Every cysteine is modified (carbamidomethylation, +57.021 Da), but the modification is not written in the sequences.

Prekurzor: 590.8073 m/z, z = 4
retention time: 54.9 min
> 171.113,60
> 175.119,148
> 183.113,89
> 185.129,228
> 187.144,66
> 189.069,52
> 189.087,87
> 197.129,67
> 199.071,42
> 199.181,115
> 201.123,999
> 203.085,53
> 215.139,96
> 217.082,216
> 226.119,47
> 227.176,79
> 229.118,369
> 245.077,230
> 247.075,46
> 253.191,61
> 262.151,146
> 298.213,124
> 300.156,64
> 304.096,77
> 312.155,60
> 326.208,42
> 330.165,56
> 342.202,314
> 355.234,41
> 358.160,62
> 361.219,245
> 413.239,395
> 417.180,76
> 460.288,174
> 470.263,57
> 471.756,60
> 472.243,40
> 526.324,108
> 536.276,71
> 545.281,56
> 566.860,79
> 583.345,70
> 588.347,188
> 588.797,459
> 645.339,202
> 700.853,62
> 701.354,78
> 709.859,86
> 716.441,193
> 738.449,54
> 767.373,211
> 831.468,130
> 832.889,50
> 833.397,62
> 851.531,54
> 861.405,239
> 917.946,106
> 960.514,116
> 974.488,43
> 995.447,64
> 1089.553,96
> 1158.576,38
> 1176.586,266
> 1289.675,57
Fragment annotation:
* 171.113 = int. LG
* 175.119 = y1
* 185.129 = int. IA
* 189.069 = int. GM
* 189.087 = int. SE-CO
* 199.071 = int. SE-H2O
* 199.181 = int. II-CO
* 201.123 = a2
* 217.082 = int. SE
* 227.176 = int. II
* 229.118 = b2
* 245.077 = int. DE
* 247.075 = int. MD
* 262.151 = y2
* 298.213 = int. IIA
* 304.096 = int. GMD
* 312.155 = int. ELS-H2O
* 330.165 = int. ELS
* 342.202 = b3
* 355.234 = int. AILG
* 358.160 = int. DEL
* 361.219 = y3
* 413.239 = b4
* 417.180 = int. LGMD
* 460.288 = y4
* 471.756 = y8-H2O^2
* 472.243 = y8-NH3^2
* 526.324 = b5
* 536.276 = y9-H2O^2
* 545.281 = y9^2
* 588.347 = y5
* 588.797 = y10^2
* 645.339 = y11^2
* 700.853 = y12-H2O^2
* 701.354 = y12-H2O^2 isotope
* 709.859 = y12^2
* 716.441 = y6
* 767.373 = y13^2
* 831.468 = y7
* 832.889 = y14^2
* 833.397 = y14^2 isotope
* 861.405 = y15^2
* 917.946 = y16^2
* 960.514 = y8
* 974.488 = y17^2
* 1089.553 = y9
* 1158.576 = y10-H2O
* 1176.586 = y10
* 1289.675 = y11
Leading candidate: DIIAILGMDELSEEDKQVVSR
ID confidence: very high, 99%
Formula: C100H170N26O37S
Monoisotopic mass: 2359.1941 Da
Mass error: +2.5 ppm
Intensity explained: 89%
Bonds covered: 19 of 20
Protein: ATP synthase subunit beta (atpD, B6EHG4)
Protein positions: 380-400
Organism: Aliivibrio salmonicida
Observed mass: 2359.200 Da
Residues whose order the peaks leave open: D1-I2

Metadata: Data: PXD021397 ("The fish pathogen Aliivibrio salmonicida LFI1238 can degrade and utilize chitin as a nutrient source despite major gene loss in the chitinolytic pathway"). The sample derives from Aliivibrio salmonicida LFI1238. Protein cleavage by trypsin. Spectra from Q Exactive, fragmentation method HCD.